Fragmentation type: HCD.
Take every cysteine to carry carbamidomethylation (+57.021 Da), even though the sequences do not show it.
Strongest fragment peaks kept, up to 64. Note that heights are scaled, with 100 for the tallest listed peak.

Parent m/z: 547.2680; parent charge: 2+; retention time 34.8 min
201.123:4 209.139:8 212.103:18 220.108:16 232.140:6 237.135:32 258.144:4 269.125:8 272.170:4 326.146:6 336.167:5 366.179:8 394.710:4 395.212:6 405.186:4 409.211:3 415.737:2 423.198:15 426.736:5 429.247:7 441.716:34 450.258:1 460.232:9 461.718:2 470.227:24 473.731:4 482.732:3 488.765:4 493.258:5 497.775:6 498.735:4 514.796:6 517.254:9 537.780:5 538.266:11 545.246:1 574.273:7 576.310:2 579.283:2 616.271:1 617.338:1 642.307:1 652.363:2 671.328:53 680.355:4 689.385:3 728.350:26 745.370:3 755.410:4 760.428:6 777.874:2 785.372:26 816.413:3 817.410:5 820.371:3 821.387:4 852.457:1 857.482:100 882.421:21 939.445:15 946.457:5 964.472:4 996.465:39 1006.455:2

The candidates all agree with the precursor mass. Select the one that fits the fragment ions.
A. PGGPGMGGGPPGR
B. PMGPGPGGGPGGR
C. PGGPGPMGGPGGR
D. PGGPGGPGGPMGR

PGGPGGPGGPMGR, option D.

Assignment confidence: high, 99%
Peak identities: 212.10 b3+ | 232.14 y2+ | 269.13 int. GGPG | 336.17 y7++ | 366.18 b5+ | 405.19 b6-H2O+ | 423.20 b6+ | 441.72 y10++ | 460.23 y4+ | 461.72 y11-NH3++ | 470.23 y11++ | 498.74 y12++ | 517.25 y5+ | 574.27 y6+ | 671.33 y7+ | 728.35 y8+ | 785.37 y9+ | 882.42 y10+ | 939.45 y11+ | 996.47 y12+